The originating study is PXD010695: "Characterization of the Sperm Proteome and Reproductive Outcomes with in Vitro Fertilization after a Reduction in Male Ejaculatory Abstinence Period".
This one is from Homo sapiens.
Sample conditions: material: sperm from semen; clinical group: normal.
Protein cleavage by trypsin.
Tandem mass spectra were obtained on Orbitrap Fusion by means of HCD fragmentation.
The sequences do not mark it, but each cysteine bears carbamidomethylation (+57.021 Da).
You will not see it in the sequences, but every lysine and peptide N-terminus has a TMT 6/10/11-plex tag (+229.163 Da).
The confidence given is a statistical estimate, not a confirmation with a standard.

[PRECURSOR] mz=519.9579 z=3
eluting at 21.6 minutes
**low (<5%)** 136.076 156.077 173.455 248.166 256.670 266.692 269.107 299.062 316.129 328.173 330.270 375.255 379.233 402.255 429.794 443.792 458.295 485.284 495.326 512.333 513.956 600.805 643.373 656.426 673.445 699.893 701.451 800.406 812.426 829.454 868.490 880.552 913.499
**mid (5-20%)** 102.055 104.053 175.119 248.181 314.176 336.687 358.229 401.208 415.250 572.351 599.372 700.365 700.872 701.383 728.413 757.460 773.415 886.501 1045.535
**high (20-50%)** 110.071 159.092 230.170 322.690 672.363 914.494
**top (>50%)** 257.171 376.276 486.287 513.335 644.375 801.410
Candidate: QQWEIMHK
Posterior probability: 0.99
Runners-up: none found
Modifications: only the fixed ones | Monoisotopic mass: 1556.8539 Da | Share of listed intensity explained: 82% | Protein: Radial spoke head protein 3 homolog (RSPH3, Q86UC2) | Organism: Homo sapiens | Precursor neutral mass: 1556.852 Da
Peak annotations: 102.055 [E immonium]; 104.053 [M immonium]; 110.071 [H immonium]; 159.092 [W immonium]; 230.170 [cleaved tag]; 257.171 [y2++]; 269.107 [internal MH]; 314.176 [y3-NH3++]; 316.129 [internal WE]; 322.690 [y3++]; 358.229 [b1]; 376.276 [y1]; 379.233 [y4++]; 458.295 [a2]; 486.287 [b2]; 495.326 [y2-H2O]; 513.335 [y2]; 513.956 [precursor-H2O+++]; 644.375 [y3]; 672.363 [b3]; 757.460 [y4]; 773.415 [a4]; 801.410 [b4]; 868.490 [y5-H2O]; 886.501 [y5]; 914.494 [b5]; 1045.535 [b6]